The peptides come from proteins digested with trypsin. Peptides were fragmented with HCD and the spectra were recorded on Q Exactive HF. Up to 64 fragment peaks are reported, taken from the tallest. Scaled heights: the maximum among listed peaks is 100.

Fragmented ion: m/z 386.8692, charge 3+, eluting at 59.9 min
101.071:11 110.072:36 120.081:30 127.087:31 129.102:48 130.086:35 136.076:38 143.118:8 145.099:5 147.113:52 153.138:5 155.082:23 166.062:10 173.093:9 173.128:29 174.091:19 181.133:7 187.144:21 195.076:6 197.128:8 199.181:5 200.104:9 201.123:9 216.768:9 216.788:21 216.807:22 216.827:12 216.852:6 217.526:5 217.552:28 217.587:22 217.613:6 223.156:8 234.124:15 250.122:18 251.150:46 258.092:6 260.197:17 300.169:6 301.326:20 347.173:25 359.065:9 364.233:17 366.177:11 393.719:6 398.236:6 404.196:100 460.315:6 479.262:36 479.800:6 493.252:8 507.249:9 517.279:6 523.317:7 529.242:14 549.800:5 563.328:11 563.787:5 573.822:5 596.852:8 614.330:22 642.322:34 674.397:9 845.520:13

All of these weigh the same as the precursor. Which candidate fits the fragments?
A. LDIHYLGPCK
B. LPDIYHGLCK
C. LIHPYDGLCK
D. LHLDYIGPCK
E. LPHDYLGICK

Candidate D. Matched b and y ions per candidate: 8 for A, 2 for B, 3 for C, 10 for D and 2 for E.

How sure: confident, 99%
Peaks accounted for: H immonium at 110.072 | internal-GP-CO at 127.087 | y1-H2O+ at 129.102 | y1-NH3+ at 130.086 | Y immonium at 136.076 | y1+ at 147.113 | internal-GP at 155.082 | y3++ at 174.091 | a2+ at 223.156 | y2+ at 250.122 | b2+ at 251.150 | internal-GPC at 258.092 | y3+ at 347.173 | b3+ at 364.233 | internal-HLD at 366.177 | y4+ at 404.196 | b4+ at 479.262 | y5+ at 517.279 | internal-HLDY at 529.242 | a5+ at 614.330 | b5+ at 642.322